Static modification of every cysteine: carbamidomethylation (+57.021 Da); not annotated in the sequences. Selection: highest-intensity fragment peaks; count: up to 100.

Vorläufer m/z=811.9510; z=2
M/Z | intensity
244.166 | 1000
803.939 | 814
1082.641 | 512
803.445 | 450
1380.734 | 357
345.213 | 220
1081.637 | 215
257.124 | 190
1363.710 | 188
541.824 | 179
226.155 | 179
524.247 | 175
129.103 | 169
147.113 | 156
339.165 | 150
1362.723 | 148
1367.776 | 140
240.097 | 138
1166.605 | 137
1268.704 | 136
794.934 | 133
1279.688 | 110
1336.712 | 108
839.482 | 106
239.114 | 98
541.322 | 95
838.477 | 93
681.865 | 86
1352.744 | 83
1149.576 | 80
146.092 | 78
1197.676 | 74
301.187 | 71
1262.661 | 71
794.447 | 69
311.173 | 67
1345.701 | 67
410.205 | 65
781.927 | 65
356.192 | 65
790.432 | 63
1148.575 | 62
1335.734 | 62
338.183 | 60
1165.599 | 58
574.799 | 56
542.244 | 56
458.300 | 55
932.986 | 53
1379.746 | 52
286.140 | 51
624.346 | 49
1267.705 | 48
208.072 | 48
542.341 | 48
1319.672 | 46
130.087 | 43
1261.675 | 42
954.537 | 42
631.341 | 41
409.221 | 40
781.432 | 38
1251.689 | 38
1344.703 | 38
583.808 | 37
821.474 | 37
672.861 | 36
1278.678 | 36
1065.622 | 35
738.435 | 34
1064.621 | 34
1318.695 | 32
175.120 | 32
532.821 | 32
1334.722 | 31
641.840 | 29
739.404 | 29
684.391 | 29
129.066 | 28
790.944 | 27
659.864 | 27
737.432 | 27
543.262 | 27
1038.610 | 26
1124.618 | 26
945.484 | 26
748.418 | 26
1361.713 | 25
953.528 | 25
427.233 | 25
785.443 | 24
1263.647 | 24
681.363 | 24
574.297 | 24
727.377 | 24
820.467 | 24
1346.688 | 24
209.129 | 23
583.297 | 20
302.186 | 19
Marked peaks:
* 147.113 = y1
* 244.166 = y2
* 345.213 = y3
* 458.300 = y4
* 1081.637 = y9
* 541.322 = y9++
* 1267.705 = y11
* 257.124 = b2
* 356.192 = b3
* 427.233 = b4
* 1165.599 = b10
* 583.297 = b10++
* 1278.678 = b11
* 1379.746 = b12
* 129.103 = y1-H2O
* 130.087 = y1-NH3
* 226.155 = y2-H2O
* 1064.621 = y9-NH3
* 739.404 = y13-NH3++
* 239.114 = b2-H2O
* 240.097 = b2-NH3
* 338.183 = b3-H2O
* 339.165 = b3-NH3
* 409.221 = b4-H2O
* 410.205 = b4-NH3
* 524.247 = b5-H2O
* 1148.575 = b10-NH3
* 574.297 = b10-H2O++
* 1361.713 = b12-H2O
* 681.363 = b12-H2O++
* 681.865 = b12-NH3++
* 803.445 = parent-NH3++
* 286.140 = int. VAD
* 624.346 = int. PLRQE
* 737.432 = int. PLRQEI
* 1065.622 = y9-NH3 13C
* 1149.576 = b10-NH3 13C
First choice: QQVADPLRQEITPK
Estimated confidence: confident, 99%
PTMs: none; Elemental formula: C70H119N21O23; Calculated mass: 1621.8788 Da; Bonds covered: 8 of 13; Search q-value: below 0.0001; Protein match: ATP-dependent protease ATPase subunit HslU (hslU, A0ABN5CXX0); Location: 38-51; Stretches of unproven order: P6-E10

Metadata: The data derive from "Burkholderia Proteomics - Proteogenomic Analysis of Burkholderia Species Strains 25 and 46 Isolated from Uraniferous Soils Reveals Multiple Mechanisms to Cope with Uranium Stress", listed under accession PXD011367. The material is from Burkholderia sp. H5.7(2011). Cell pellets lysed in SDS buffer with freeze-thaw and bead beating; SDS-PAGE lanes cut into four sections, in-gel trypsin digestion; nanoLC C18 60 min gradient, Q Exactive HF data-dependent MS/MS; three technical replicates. Recorded for this sample: strain: SRS-46; genome: SAMN08567954; material: cells; treatment: untreated (no uranium); dose: 0 µM uranium; time: 1 day; medium: 4 M medium with 0.04% yeast extract. The digestion used trypsin.